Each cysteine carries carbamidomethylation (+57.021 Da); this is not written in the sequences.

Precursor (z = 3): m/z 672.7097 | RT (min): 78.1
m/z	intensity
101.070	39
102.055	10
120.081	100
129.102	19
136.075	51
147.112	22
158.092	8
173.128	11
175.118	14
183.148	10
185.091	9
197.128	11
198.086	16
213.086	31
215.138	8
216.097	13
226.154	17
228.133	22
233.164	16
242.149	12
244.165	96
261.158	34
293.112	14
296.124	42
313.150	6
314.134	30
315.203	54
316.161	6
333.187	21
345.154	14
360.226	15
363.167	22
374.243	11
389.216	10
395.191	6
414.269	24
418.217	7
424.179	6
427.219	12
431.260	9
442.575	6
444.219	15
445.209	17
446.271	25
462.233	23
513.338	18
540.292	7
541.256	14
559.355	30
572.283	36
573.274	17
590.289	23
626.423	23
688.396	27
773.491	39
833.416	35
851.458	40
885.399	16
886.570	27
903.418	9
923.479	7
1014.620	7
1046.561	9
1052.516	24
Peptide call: QSFVQPDTVQLFLVVAPK (near certain, 99%)
Modified residues: none | Formula: C95H150N22O26 | Theoretical neutral mass: 2015.1092 Da | Precursor error: -0.9 ppm | Backbone bonds with an ion: 13 of 17 | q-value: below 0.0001 | From protein: PpiC domain-containing protein (HMPREF9195_00652, A0AA87NS34) | Measured neutral mass: 2015.107 Da
Interpreted peaks:
101.070,a1
120.081,immonium F
129.102,y1-H2O
147.112,y1
185.091,int. PD-CO
198.086,b2-H2O
213.086,int. PD
216.097,b2
226.154,y2-H2O
228.133,int. VQ
233.164,int. LF-CO
242.149,int. QL
244.165,y2
261.158,int. LF
296.124,int. PDT-H2O
314.134,int. PDT
315.203,y3
345.154,b3-H2O
360.226,int. FLV
363.167,b3
374.243,int. LFL
389.216,int. QLF
414.269,y4
444.219,b4-H2O
445.209,b4-NH3
462.233,b4
513.338,y5
572.283,b5-H2O
590.289,b5
626.423,y6
773.491,y7
885.399,b8-H2O
886.570,y8
903.418,b8
Likely co-fragmented peptide: IPIESPQSAEIYELLTGR/3 at m/z 672.69, with y1 175.118, y3 333.187, y4 446.271, y5 559.355, y6 688.396, y7 851.458, b9 923.479

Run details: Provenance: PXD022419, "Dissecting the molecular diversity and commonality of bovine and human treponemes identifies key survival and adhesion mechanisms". Sample details: material: cell pellet. Enzymatic digestion was performed using trypsin. Note that the instrument was Q Exactive.